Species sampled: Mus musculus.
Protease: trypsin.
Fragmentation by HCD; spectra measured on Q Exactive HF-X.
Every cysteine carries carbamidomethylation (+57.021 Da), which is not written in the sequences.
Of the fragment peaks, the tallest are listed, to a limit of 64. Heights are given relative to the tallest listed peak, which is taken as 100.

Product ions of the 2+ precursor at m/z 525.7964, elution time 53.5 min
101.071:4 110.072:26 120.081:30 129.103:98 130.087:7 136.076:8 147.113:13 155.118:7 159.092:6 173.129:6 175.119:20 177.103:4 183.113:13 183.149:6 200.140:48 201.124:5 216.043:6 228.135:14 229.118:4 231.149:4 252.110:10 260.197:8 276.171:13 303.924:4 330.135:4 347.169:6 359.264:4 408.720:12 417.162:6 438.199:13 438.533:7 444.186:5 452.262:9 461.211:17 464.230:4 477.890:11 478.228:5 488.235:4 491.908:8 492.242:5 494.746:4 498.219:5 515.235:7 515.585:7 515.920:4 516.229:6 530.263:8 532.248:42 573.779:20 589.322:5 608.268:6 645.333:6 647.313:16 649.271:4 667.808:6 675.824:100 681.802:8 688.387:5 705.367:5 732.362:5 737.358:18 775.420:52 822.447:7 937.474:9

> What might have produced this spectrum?
1. FKSVDDVIK (confidence 99%)

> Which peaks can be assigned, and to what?
129.103 (y1-H2O); 775.420 (y7); 120.081 (immonium F); 276.171 (b2); 147.113 (y1); 452.262 (y8++); 260.197 (y2); 130.087 (y1-NH3); 589.322 (y5); 688.387 (y6); 359.264 (y3)
Likely also present: HNGPENWHKDFPIANGDR (4+), giving 175.119 (y1); 252.110 (b2); 347.169 (y3); 461.211 (y4); 532.248 (y5); 645.333 (y6); 649.271 (b6)